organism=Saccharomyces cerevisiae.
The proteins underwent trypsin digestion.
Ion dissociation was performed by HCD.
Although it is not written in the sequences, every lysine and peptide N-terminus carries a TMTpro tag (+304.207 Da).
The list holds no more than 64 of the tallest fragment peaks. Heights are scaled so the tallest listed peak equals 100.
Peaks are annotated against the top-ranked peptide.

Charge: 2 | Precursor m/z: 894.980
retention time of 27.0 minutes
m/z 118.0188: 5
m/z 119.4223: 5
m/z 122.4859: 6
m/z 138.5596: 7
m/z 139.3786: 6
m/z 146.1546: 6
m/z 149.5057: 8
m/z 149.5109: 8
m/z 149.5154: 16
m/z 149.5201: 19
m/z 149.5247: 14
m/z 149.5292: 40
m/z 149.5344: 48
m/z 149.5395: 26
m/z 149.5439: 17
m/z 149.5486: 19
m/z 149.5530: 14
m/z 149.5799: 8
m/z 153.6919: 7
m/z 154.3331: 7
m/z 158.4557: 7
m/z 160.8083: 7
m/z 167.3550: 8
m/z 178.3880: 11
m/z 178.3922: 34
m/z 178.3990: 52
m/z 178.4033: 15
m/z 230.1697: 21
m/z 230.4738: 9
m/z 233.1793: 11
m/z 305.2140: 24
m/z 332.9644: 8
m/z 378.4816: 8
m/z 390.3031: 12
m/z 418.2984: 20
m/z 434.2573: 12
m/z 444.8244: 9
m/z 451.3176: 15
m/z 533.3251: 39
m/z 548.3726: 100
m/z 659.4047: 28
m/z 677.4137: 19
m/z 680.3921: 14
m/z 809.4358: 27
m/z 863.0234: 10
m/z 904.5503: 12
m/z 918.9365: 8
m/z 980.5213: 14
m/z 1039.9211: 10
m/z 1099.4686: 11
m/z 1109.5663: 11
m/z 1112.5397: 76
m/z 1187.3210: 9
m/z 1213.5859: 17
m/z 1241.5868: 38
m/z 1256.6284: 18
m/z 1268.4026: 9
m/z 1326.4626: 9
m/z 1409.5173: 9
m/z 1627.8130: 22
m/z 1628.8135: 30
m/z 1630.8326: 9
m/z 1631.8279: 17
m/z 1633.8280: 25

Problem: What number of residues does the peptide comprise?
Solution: A total of 10 residues.

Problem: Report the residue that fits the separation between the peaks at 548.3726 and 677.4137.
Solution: Spacing 129.0411 -> glutamate (E), residue mass 129.0426.

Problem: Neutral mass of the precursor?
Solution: The neutral mass is 1787.945 Da, from (m/z − 1.00728) × 2.

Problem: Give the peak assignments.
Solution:
451.32: y1 +K
548.37: y2 +P
677.41: y3 +E
980.52: y6 +STD
1109.57: y7 +E
1256.63: y8 +F
418.30: b1 +L
533.33: b2 +D
680.39: b3 +F
809.44: b4 +E
1112.54: b7 +STD
1241.59: b8 +E
659.40: y3-H2O
390.30: a1
1213.59: a8
305.21: whole tag

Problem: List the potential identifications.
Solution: LDFESTDEPK 0.99

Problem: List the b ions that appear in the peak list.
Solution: b1, b2, b3, b4, b7 and b8.

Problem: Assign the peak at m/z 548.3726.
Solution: The ion y2 gives the peak at m/z 548.3726; it corresponds to the last 2 residues (PK), charge 1+.

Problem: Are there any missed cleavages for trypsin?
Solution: No missed cleavages.